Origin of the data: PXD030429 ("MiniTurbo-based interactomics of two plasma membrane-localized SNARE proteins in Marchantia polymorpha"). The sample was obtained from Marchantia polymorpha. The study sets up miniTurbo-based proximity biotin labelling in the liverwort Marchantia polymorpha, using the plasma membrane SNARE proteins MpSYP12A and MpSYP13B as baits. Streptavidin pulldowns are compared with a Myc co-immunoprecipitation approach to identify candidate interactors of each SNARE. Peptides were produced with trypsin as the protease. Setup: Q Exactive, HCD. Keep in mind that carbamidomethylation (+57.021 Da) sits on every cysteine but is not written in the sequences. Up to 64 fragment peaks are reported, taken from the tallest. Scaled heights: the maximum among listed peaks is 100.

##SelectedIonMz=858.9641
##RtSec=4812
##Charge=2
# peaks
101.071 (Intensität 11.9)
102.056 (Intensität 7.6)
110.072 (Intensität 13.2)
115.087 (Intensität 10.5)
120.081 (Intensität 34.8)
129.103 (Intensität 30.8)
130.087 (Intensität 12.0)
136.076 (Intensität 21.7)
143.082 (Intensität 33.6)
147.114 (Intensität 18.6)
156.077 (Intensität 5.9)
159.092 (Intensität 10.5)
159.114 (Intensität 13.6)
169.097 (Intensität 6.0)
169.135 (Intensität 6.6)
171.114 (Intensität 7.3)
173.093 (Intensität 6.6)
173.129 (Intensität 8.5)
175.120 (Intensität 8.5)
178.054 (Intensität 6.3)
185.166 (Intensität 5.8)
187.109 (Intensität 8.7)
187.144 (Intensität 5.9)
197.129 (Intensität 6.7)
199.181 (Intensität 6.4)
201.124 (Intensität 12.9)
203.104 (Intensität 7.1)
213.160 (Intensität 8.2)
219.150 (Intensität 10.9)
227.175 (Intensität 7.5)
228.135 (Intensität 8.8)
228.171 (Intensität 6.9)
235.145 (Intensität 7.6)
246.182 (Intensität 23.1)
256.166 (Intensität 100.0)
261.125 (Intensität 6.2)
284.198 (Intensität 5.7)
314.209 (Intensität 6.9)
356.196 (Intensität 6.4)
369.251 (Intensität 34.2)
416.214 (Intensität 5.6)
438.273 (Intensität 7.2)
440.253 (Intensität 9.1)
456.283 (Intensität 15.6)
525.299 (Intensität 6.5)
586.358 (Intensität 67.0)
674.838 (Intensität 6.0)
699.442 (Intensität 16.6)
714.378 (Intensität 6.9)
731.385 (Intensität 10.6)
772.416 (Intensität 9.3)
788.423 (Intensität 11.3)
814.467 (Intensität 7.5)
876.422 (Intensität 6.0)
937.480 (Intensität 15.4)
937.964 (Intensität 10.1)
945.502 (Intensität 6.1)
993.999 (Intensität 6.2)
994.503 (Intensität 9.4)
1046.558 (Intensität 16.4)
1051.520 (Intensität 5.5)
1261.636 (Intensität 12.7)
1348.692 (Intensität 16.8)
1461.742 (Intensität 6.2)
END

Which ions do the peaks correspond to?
{"y1 +K": 147.114, "y2 +V": 246.182, "y5 +PKD": 586.358, "y6 +I": 699.442, "y7 +D": 814.467, "y8 +M": 945.502, "y9 +T": 1046.558, "y11 +SQ": 1261.636, "y12 +S": 1348.692, "y12^2": 674.838, "y13^2 +L": 731.385, "b1 +[+43.0058]-V": 143.082, "b2 +I": 256.166, "b3 +L": 369.251, "b4 +S": 456.283, "b7 +SQT": 772.416, "y1-H2O": 129.103, "y1-NH3": 130.087, "b4-H2O": 438.273, "b5-H2O": 525.299, "a1": 115.087, "a2": 228.171, "internal-LS-CO": 173.129, "internal-IL-CO": 199.181, "internal-LS": 201.124, "internal-IL": 227.175, "internal-ILS": 314.209, "internal-LSSQ": 416.214, "internal-PKDV": 440.253, "imm(Q)": 101.071}

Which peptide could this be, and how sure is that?
[+43.0058]-VILSSQTMDIPKDVK, probable